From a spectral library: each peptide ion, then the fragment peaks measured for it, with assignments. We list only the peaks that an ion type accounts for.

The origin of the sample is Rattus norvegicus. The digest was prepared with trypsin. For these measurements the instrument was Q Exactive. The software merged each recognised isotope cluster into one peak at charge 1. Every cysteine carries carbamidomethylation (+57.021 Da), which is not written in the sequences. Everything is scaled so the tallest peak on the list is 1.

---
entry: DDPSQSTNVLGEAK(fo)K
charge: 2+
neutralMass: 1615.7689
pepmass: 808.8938
mz_values: [129.102,130.086,147.113,157.097,167.081,185.092,187.070,198.087,203.066,213.086,214.118,216.098,228.134,231.061,240.097,258.108,295.139,300.119,303.129,303.202,310.104,313.150,315.166,328.113,374.240,397.136,400.181,402.197,414.198,415.146,485.274,503.282,525.197,542.293,543.207,560.303,592.816,615.272,630.237,673.386,772.463,886.495,927.364,987.548,1074.576,1184.625,1185.613,1202.638,1289.672,1368.703,1386.720]
intensity_values: [0.14,0.11,0.21,0.18,0.13,0.25,0.04,0.05,0.07,0.04,0.03,0.13,0.10,0.09,0.04,0.06,0.41,0.04,0.04,0.39,0.05,0.34,0.04,0.06,0.46,0.08,0.13,0.08,0.07,0.09,0.03,0.15,0.05,0.03,0.07,0.91,0.05,0.07,0.03,0.79,0.25,0.35,0.03,0.33,1.00,0.03,0.19,0.18,0.34,0.21,0.47]
label: ["y1-H2O+","y1-NH3+","y1+","PS-CO internal","PS-H2O internal","PS internal","GE internal","SQ-H2O internal","a2+","DP internal","NV internal","SQ internal","AK(fo) internal","b2+","GEA-H2O internal","GEA internal","PSQ-H2O internal","a3+","SQS internal","y2+","b3-H2O+","PSQ internal","TNV internal","b3+","y3+","b4-H2O+","PSQS internal","STNV internal","GEAK(fo) internal","b4+","y4-H2O+","y4+","b5-H2O+","y5-H2O+","b5+","y5+","y11-H2O++","PSQSTN internal","b6+","y6+","y7+","y8+","b9-NH3+","y9+","y10+","y11-H2O+","y11-NH3+","y11+","y12+","y13-H2O+","y13+"]
Chance of being right: 90%